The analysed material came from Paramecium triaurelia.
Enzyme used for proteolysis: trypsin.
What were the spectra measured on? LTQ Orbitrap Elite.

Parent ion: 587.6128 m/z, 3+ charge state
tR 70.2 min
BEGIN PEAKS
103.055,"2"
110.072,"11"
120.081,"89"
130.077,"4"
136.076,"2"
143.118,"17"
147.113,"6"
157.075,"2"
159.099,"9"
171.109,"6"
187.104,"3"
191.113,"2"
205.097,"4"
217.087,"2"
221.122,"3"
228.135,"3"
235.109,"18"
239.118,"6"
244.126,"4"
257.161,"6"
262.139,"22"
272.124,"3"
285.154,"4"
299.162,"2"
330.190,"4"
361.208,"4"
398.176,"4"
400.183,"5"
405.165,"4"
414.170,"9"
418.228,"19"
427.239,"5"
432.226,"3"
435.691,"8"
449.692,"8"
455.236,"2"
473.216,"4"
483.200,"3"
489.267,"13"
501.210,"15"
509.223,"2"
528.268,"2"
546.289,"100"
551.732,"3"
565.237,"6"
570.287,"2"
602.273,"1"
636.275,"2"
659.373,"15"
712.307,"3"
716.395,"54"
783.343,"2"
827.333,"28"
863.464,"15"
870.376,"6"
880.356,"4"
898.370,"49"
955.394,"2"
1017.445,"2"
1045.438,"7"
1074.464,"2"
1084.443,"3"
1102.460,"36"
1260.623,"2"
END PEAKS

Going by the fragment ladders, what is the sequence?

Since the precursor at m/z 587.6128 has charge 3+, its neutral mass is 1759.817 Da.

y ladder from the C-terminus, baseline water + proton = 19.018:
y1 147.113: +128.095 = K
y2 262.139: +115.026 = D
y3 361.208: +99.069 = V
y4 418.228: +57.020 = G
y5 489.267: +71.039 = A
y6 546.289: +57.022 = G
y7 659.373: +113.084 = L/I
y8 716.395: +57.022 = G
y9 863.464: +147.069 = F
y? 1260.623: +397.159 = residues left unassigned
From the final y ion to the whole peptide (MH+): 500.20 = residues left unassigned

b-ion ladder, read starting at the N-terminus, from a single proton (1.007):
b? 501.210: +500.203 = residues left unassigned
b? 712.307: +211.097 = maybe N + P; order not shown
b? 827.333: +115.026 = D
b? 898.370: +71.037 = A
b? 1045.438: +147.068 = F
b? 1102.460: +57.022 = G

Combined: <500.203><211.097>DAFGLGAGVDK. These steps give only the mass of each gap. Any L could be I.

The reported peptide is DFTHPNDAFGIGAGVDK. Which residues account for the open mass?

500.203: DFTH, 500.202 by calculation
211.097: PN, 211.096 by calculation
Whole peptide: calculated 1759.817 Da, measured 1759.817.

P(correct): 99%
Marked peaks: 147.113 (y1) | 262.139 (y2) | 361.208 (y3) | 418.228 (y4) | 489.267 (y5) | 546.289 (y6) | 659.373 (y7) | 330.190 (y7^2) | 716.395 (y8) | 863.464 (y9) | 1260.623 (y13) | 501.210 (b4) | 712.307 (b6) | 827.333 (b7) | 414.170 (b7^2) | 898.370 (b8) | 449.692 (b8^2) | 1045.438 (b9) | 1102.460 (b10) | 551.732 (b10^2) | 483.200 (b4-H2O) | 405.165 (b7-H2O^2) | 880.356 (b8-H2O) | 1084.443 (b10-H2O) | 235.109 (a2) | 473.216 (a4) | 870.376 (a8) | 1017.445 (a9) | 1074.464 (a10) | 205.097 (int(FG)) | 228.135 (int(GIG)) | 272.124 (int(GVD)) | 285.154 (int(GAGV)) | 110.072 (Imm-H) | 120.081 (Imm-F)